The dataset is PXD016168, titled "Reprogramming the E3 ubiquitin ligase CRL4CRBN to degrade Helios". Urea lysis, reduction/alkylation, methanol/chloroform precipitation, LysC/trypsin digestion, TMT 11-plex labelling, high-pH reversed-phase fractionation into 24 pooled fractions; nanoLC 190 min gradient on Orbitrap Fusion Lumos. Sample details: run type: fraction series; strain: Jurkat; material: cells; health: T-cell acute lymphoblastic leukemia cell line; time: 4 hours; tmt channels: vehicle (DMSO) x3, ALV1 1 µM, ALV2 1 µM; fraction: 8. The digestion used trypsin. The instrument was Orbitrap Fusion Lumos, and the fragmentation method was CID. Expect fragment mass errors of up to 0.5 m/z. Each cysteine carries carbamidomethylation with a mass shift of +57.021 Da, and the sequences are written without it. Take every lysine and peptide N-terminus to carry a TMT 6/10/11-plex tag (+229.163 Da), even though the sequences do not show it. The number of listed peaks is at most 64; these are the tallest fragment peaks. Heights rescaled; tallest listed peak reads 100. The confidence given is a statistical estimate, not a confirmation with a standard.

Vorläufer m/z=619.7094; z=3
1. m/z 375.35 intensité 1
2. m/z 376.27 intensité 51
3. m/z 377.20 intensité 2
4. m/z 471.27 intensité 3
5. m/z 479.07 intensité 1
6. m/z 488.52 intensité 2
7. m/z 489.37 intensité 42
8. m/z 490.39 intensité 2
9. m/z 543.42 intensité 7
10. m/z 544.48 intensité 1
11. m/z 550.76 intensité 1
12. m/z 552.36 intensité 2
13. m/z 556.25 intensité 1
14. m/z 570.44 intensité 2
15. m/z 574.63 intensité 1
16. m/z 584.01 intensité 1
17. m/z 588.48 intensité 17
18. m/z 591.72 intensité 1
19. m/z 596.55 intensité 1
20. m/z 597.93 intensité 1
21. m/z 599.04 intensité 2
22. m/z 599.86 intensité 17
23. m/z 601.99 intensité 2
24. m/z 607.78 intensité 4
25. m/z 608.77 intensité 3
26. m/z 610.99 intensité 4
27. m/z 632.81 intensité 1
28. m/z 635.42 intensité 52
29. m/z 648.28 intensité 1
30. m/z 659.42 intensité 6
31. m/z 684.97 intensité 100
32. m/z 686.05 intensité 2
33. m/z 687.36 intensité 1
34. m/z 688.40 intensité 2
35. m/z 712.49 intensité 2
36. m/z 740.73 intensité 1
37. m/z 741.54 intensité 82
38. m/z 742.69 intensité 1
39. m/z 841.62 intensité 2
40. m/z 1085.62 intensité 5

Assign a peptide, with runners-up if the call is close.
1) LQLQEDELAVLK: 99%

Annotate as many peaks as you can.
684.97 b10(2+), 741.54 b11(2+), 635.42 b9(2+), 376.27 y1, 489.37 y2, 599.86 b8(2+), 588.48 y3, 543.42 b7(2+), 659.42 y4, 1085.62 b7, 471.27 b2, 490.39 y2 13C, 377.20 y1 13C, 841.62 b5, 570.44 y3-H2O

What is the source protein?
Isoform 2 of Echinoderm microtubule-associated protein-like 2 (EML2, O95834-2), residues 26 to 37; number of other genes with the same peptide: 1.

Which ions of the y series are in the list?
y1, y2, y3 and y4.

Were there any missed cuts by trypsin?
Count: 0.

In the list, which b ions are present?
b2, b5, b7, b8, b9, b10 and b11.